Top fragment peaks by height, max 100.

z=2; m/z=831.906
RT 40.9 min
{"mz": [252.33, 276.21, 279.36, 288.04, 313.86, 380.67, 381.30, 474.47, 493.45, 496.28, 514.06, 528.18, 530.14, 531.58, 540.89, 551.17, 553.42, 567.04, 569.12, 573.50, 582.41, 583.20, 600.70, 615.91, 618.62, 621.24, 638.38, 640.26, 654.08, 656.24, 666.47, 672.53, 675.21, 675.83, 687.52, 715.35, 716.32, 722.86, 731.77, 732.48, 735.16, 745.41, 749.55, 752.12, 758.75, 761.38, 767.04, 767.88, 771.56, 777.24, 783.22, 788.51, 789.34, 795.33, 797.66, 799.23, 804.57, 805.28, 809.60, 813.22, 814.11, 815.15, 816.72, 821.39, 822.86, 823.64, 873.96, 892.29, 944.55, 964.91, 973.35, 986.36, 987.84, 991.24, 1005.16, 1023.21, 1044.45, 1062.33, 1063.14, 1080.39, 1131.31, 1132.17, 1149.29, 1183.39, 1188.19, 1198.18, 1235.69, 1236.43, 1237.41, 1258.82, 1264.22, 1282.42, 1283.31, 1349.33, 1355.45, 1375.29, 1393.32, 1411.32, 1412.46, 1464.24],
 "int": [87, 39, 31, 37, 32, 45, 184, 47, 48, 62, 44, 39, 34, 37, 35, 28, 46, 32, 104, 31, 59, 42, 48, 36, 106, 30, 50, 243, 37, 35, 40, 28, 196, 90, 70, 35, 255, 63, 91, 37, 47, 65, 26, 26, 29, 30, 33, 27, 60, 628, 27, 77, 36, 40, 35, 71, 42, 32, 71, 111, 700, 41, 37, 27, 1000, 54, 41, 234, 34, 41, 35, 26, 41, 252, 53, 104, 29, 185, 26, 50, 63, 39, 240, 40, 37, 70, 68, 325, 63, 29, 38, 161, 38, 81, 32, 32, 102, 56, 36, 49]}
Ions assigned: 252.33 = y2 | 381.30 = y3 | 514.06 = b5 | 618.62 = y12++ | 640.26 = y6 | 675.21 = y13++ | 731.77 = y14++ | 777.24 = y7 | 822.86 = parent-H2O++ | 892.29 = y8 | 973.35 = y9-H2O | 991.24 = y9 | 1023.21 = b10 | 1044.45 = y10-H2O | 1062.33 = y10 | 1063.14 = y10 iso1 | 1080.39 = b11 | 1131.31 = y11-H2O | 1132.17 = y11-H2O iso1 | 1149.29 = y11 | 1236.43 = y12 | 1237.41 = y12 iso1 | 1282.42 = b13 | 1283.31 = b13 iso1 | 1349.33 = y13 | 1393.32 = b14-H2O
Ranked matches:
1. EALLSSAVDHGSDEAR(+6.02) - confident, 99%
Mods: a heavy SILAC label on R16
Elemental formula: C61[13C]6H109N21O28
Calculated mass: 1661.7952 Da
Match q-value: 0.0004
Protein: T-complex protein 1 subunit beta (Cct2, P80314)
Species: Mus musculus

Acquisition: Biological source: Mus musculus. Proteolytic enzyme: trypsin. Instrument of acquisition: LTQ Orbitrap. Fragment tolerance: 0.5 m/z.